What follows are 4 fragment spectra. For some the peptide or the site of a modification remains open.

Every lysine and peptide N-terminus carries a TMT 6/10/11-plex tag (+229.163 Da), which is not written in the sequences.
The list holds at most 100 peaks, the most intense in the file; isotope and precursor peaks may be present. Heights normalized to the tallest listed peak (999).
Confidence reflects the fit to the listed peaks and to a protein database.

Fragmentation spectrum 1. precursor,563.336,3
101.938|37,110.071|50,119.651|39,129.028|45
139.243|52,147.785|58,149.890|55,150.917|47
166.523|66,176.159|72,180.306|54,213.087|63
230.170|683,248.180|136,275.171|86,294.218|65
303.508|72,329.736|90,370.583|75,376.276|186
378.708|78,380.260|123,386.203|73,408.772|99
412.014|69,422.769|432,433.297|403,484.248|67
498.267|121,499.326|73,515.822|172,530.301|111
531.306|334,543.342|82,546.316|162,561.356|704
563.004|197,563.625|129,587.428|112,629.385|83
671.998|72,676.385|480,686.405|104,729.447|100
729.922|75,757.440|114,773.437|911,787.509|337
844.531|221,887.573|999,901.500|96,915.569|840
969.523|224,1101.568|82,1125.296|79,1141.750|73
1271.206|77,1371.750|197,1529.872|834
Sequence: KAEGAPN[Deamidated]QGK
Est. probability: 0.99
Elemental formula: C65[13C]12H129N16[15N]3O22; Residues whose order the peaks leave open: none
Ions assigned:
| m/z | ion |
|---|---|
| 213.087 | internal PN[Deamidated] |
| 230.170 | intact tag |
| 294.218 | b1^2+ |
| 329.736 | b2^2+ |
| 376.276 | y1 |
| 378.708 | y5-17^2+ |
| 422.769 | b4^2+ |
| 433.297 | y2 |
| 543.342 | y3-18 |
| 561.356 | y3 |
| 587.428 | b1 |
| 676.385 | y4 |
| 773.437 | y5 |
| 787.509 | b3 |
| 844.531 | b4 |
| 887.573 | a5 |
| 901.500 | y7 |
| 915.569 | b5 |
| 1101.568 | y9 |

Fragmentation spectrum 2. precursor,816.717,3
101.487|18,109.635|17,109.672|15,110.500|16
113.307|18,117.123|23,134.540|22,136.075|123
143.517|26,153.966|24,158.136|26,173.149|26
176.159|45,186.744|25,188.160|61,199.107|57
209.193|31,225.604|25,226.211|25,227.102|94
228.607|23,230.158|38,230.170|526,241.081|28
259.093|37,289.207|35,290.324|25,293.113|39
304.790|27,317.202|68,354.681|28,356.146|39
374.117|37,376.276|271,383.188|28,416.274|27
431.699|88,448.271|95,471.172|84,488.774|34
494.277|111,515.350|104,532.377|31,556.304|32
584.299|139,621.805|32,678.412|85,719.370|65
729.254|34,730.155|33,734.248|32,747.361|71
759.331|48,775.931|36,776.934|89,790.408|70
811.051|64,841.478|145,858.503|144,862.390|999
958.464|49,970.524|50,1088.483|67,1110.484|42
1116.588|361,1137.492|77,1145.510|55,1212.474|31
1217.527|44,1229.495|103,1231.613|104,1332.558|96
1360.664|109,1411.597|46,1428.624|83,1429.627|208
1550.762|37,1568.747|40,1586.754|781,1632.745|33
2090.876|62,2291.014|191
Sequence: SNH[Oxidation]YDPEEDEEYYRK
Est. probability: 0.75
Also possible: other [0.25]
Ions assigned:
| m/z | ion |
|---|---|
| 136.075 | Imm-Y |
| 199.107 | internal PE-28 |
| 227.102 | internal PE |
| 230.170 | intact tag |
| 241.081 | internal EE-18 |
| 259.093 | internal EE |
| 289.207 | a1 |
| 293.113 | internal EY |
| 317.202 | b1 |
| 356.146 | internal PEE |
| 374.117 | internal EED |
| 376.276 | y1 |
| 431.699 | b5^2+ |
| 471.172 | internal DPEE |
| 494.277 | y5^2+ |
| 515.350 | y2-17 |
| 532.377 | y2 |
| 556.304 | a3 |
| 584.299 | b3 |
| 678.412 | y3-17 |
| 719.370 | a4 |
| 729.254 | internal PEEDEE |
| 747.361 | b4 |
| 841.478 | y4-17 |
| 858.503 | y4 |
| 862.390 | b5 |
| 970.524 | y5-17 |
| 1088.483 | b7 |
| 1116.588 | y6 |
| 1217.527 | b8 |
| 1231.613 | y7 |
| 1332.558 | b9 |
| 1360.664 | y8 |
| 1568.747 | y10-18 |
| 1586.754 | y10 |

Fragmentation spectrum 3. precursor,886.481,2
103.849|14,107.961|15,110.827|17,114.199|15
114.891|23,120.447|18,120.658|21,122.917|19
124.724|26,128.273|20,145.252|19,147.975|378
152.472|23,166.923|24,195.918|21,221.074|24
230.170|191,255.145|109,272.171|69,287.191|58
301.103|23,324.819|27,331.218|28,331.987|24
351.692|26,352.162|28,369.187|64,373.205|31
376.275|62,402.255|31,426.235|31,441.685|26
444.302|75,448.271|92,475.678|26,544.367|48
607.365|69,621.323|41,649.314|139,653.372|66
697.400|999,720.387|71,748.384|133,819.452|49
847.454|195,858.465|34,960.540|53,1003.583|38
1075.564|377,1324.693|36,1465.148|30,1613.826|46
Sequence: GGSW[Dioxidation]VVIDPTINPR
Est. probability: 0.90
Elemental formula: C76[13C]4H127N20[15N]O24; Residues whose order the peaks leave open: G2-W4, P9-N12, P13-R14
Ions assigned:
| m/z | ion |
|---|---|
| 230.170 | intact tag |
| 255.145 | y2-17 |
| 272.171 | y2 |
| 287.191 | b1 |
| 369.187 | y3-17 |
| 426.235 | internal PTIN |
| 621.323 | a4 |
| 649.314 | b4 |
| 697.400 | y6 |
| 720.387 | a5 |
| 748.384 | b5 |
| 819.452 | a6 |
| 847.454 | b6 |
| 960.540 | b7 |
| 1075.564 | b8 |
| 1324.693 | y11-17 |

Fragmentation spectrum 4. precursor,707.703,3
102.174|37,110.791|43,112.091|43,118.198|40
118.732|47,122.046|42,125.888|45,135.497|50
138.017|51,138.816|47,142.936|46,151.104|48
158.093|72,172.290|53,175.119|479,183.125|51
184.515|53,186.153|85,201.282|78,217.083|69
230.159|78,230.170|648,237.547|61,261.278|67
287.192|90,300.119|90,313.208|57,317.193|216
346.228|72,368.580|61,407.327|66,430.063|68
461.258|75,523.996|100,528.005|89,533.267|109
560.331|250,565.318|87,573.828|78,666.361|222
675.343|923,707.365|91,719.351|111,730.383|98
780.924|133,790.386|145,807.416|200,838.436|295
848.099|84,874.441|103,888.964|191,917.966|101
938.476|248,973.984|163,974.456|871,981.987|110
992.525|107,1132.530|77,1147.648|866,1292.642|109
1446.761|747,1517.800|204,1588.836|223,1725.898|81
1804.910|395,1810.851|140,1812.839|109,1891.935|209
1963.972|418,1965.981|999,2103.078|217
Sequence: GSSGGSGAKPSDAASEAAR
Est. probability: 0.99
Elemental formula: C80[13C]8H147N25[15N]2O33; Residues whose order the peaks leave open: G4-S6, P10-S11
Ions assigned:
| m/z | ion |
|---|---|
| 158.093 | y1-17 |
| 175.119 | y1 |
| 217.083 | internal SE |
| 230.170 | intact tag |
| 287.192 | b1 |
| 300.119 | internal PSD |
| 317.193 | y3 |
| 346.228 | a2 |
| 461.258 | b3 |
| 533.267 | y5 |
| 565.318 | b9-18^2+ |
| 666.361 | b11^2+ |
| 675.343 | y7 |
| 719.351 | b7 |
| 730.383 | y13^2+ |
| 790.386 | b8 |
| 838.436 | b15^2+ |
| 874.441 | y17^2+ |
| 917.966 | y18^2+ |
| 938.476 | b17^2+ |
| 973.984 | b18^2+ |
| 974.456 | y10 |
| 1147.648 | b9 |
| 1446.761 | b12 |
| 1517.800 | b13 |
| 1588.836 | b14 |
| 1804.910 | b16 |

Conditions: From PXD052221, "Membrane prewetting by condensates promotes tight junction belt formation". Taxon: Canis lupus familiaris. The enzyme used for digestion was trypsin. Recorded on Orbitrap Fusion Lumos.